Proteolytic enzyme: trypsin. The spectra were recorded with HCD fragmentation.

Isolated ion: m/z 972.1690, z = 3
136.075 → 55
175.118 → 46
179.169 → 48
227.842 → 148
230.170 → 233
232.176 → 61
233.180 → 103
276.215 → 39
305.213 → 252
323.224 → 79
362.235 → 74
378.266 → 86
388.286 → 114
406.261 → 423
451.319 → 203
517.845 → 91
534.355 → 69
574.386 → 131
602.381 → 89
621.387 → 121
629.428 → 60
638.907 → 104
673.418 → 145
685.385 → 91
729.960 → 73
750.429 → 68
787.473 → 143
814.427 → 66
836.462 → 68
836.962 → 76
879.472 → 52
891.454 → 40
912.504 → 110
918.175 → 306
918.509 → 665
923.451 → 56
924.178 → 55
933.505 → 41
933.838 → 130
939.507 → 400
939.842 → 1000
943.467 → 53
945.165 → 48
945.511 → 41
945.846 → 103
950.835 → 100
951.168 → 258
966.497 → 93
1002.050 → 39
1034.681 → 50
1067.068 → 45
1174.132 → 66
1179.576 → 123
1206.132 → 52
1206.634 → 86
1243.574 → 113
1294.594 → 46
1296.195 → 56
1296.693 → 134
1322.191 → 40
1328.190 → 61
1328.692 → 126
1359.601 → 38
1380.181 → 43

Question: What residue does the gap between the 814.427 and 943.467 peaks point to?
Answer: The step is 129.040; glutamate (E) has residue mass 129.043 and matches it.

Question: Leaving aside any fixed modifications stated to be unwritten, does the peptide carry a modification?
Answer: Yes. Reportable: a TMTpro tag on the N-terminus, a TMTpro tag on K4, phosphorylation on S7, oxidation on M16 and a TMTpro tag on K17.

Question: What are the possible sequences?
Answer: [TMTpro]-TPVK[TMTpro]LES[Phospho]IDGNEEESM[Oxidation]K[TMTpro]
Reliability: 99%

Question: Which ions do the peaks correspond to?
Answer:
mz,ion
451.319,y1
685.385,y3
814.427,y4
943.467,y5
1243.574,y8
406.261,b1
602.381,b3
1034.681,b4
517.845,b4 2+
574.386,b5 2+
638.907,b6 2+
836.462,b9 2+
534.355,y2-CH4SO
621.387,y3-CH4SO
750.429,y4-CH4SO
879.472,y5-CH4SO
1179.576,y8-CH4SO
1206.132,y16-H3PO4 2+
673.418,b7-H3PO4 2+
729.960,b8-H3PO4 2+
787.473,b9-H3PO4 2+
1002.050,b13-H3PO4 2+
378.266,a1
939.507,precursor-H3PO4 3+
950.835,precursor-CH4SO 3+
966.497,precursor-NH3 3+
629.428,PVK[TMTpro] internal
305.213,intact tag
836.962,b9 2+ iso1
939.842,precursor-H3PO4 3+ iso1
951.168,precursor-CH4SO 3+ iso1
1206.634,y16-H3PO4 2+ iso1

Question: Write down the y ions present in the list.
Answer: y1, y3, y4, y5 and y8.

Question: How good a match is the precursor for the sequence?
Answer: The expected m/z is 972.1694, making the error -0.4 ppm.

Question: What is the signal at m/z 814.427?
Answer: mz=814.427; ion=y4; description=the last 4 residues (ESMK), charge 1+